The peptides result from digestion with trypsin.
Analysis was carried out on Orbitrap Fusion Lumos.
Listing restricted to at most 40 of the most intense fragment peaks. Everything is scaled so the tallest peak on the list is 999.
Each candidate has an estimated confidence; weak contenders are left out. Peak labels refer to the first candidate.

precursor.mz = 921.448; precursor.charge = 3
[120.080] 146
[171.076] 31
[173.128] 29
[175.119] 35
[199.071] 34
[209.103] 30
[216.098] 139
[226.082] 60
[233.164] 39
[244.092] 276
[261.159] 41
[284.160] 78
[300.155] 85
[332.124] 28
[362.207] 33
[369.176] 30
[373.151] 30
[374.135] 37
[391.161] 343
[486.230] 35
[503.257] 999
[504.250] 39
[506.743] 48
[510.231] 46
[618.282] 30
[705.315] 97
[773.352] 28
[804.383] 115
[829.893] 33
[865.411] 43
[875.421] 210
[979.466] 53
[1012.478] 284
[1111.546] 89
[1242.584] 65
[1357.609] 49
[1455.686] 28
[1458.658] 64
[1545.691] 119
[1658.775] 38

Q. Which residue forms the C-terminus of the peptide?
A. It is arginine (R).

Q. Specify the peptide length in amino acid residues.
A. Peptide length = 26 residues.

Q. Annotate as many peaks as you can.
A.
175.119  y(1)
503.257  y(5)
618.282  y(6)
705.315  y(7)
804.383  y(8)
875.421  y(9)
1012.478  y(10)
506.743  y(10)^2+
1111.546  y(11)
1242.584  y(12)
1357.609  y(13)
1458.658  y(14)
1545.691  y(15)
773.352  y(15)^2+
1658.775  y(16)
829.893  y(16)^2+
865.411  y(17)^2+
979.466  y(19)^2+
244.092  b(2)
391.161  b(3)
226.082  b(2)-H2O
373.151  b(3)-H2O
374.135  b(3)-NH3
486.230  b(4)-H2O
216.098  a(2)
209.103  int. HA
233.164  int. FL-CO
261.159  int. FL
300.155  int. LDA
362.207  int. FLT
120.080  Imm-F

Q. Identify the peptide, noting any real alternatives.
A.
* NEFLTSILDALSTDMVHAVSDPSSGR	0.99

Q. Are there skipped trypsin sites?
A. The peptide contains none.

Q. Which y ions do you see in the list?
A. y1, y5, y6, y7, y8, y9, y10, y11, y12, y13, y14, y15, y16, y17 and y19.